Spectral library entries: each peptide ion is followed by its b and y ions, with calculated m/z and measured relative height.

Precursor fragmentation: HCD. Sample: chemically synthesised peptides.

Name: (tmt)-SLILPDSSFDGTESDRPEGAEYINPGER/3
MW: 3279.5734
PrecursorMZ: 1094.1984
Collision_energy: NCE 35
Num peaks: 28
175.119 34 y1
317.202 42 b1
430.286 79 b2
458.236 27 y4
543.370 100 b3
572.279 9 y5
656.454 63 b4
685.363 3 y6
744.365 31 y13++
845.395 6 y15++
848.426 16 y7
868.534 15 b6
960.440 2 y17++
975.486 3 b16++
977.469 5 y8
988.951 52 y18++
1042.598 3 b8
1048.506 4 y9
1088.534 11 b18++
1105.527 19 y10
1207.031 21 y22++
1217.085 3 b21++
1234.570 3 y11
1313.070 14 y24++
1331.623 31 y12
1369.612 6 y25++
1487.724 4 y13
1553.738 3 b27++

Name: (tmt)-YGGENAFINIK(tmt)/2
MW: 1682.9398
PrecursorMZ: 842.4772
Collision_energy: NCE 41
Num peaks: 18
376.276 98 y1
393.234 49 b1
450.255 22 b2
489.360 41 y2
507.276 23 b3
603.403 61 y3
636.319 46 b4
716.487 27 y4
750.362 86 b5
821.399 100 b6
863.555 18 y5
934.592 11 y6
968.468 87 b7
1048.635 6 y7
1081.552 28 b8
1195.594 35 b9
1291.721 6 y10
1308.679 6 b10

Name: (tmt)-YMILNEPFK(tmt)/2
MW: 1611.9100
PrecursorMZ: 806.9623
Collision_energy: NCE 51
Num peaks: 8
376.276 18 y1
393.234 100 b1
523.344 5 y2
524.274 62 b2
620.397 9 y3
637.358 17 b3
750.442 5 b4
864.485 2 b5

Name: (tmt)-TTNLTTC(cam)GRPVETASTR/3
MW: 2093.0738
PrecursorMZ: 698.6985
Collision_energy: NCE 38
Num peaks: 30
175.119 65 y1
276.167 5 y2
331.218 15 b1
363.199 8 y3
430.727 7 y8++
432.266 10 b2
434.236 7 y4
535.283 25 y5
537.289 9 y10++
546.308 38 b3
617.304 4 y11++
617.824 32 b9++
659.393 25 b4
664.326 16 y6
667.828 8 y12++
715.885 5 b11++
718.352 9 y13++
760.440 19 b5
763.394 10 y7
774.894 8 y14++
780.406 19 b12++
830.930 15 b13++
831.915 12 y15++
860.447 100 y8
866.448 14 b14++
882.439 17 y16++
909.964 14 b15++
960.488 16 b16++
1021.519 3 b7
1078.540 5 b8

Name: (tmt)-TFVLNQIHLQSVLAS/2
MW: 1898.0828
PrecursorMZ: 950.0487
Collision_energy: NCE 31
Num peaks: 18
331.218 4 b1
478.286 6 b2
577.355 11 b3
591.845 94 b8++
604.330 2 y6
648.387 59 b9++
690.439 11 b4
712.417 100 b10++
755.933 83 b11++
804.482 8 b5
805.467 34 b12++
854.473 7 y8
862.009 47 b13++
897.527 38 b14++
932.540 26 b6
1045.624 38 b7
1182.683 11 b8
1295.767 3 b9

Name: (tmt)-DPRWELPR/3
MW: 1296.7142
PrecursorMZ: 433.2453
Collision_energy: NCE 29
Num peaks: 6
175.119 2 y1
272.172 1 y2
345.197 73 b1
385.256 2 y3
477.269 100 y7++
700.378 2 y5

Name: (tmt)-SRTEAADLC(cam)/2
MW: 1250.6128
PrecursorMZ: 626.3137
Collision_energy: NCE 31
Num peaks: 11
179.048 19 y1
292.133 4 y2
352.200 5 b4++
387.719 1 b5++
423.238 4 b6++
480.751 100 b7++
537.293 20 b8++
703.394 2 b4
845.468 2 b6
960.495 7 b7
1073.579 5 b8

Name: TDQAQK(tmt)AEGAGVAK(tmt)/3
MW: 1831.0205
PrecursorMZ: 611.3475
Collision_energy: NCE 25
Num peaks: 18
376.276 38 y1
416.178 12 b4
447.313 100 y2
451.251 25 b6++
486.769 25 b7++
546.381 25 y3
551.291 38 b8++
579.801 38 b9++
603.403 62 y4
615.320 25 b10++
643.831 25 b11++
674.440 25 y5
693.365 25 b12++
708.932 25 y10++
731.461 62 y6
744.451 25 y11++
860.504 25 y7
931.541 25 y8